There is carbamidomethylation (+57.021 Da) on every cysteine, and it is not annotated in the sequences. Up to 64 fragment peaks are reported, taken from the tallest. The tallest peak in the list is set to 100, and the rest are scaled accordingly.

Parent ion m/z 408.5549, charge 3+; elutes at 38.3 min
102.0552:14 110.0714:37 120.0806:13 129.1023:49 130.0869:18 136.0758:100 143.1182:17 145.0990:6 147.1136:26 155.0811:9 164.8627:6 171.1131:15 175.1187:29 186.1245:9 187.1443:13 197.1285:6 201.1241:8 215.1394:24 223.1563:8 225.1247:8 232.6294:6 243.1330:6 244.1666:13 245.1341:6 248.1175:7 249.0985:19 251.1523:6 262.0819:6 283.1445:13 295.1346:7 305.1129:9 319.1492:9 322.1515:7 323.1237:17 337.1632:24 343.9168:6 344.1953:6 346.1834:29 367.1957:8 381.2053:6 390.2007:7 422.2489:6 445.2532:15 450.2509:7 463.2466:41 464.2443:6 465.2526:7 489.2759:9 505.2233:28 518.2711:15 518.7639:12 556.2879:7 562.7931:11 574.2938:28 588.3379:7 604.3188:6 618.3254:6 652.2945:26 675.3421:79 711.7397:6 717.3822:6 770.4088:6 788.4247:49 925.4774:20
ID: VAQHLGENTVR
Estimated probability: 99%
Runners-up: none
Mods: none
Theoretical neutral mass: 1222.6418 Da
Precursor mass error: +0.8 ppm
Intensity explained: 37%
Backbone bonds with an ion: 8 of 10
Protein's organism: Saccharomyces cerevisiae
Neutral mass: 1222.643 Da
Termini: one end was not made by the enzyme
Ion assignments:
175.1187  y1
489.2759  y4
618.3254  y5
675.3421  y6
788.4247  y7
925.4774  y8
463.2466  y8++
562.7931  y10++
171.1131  b2
770.4088  y7-H2O
518.2711  y9-H2O++
518.7639  y9-NH3++
143.1182  a2
337.1632  AQH internal
102.0552  imm(E)
110.0714  imm(H)

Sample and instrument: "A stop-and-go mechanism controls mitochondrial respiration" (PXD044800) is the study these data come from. Biological source: Saccharomyces cerevisiae. Digestion of the proteins employed trypsin. Acquisition instrument: Orbitrap Exploris 480.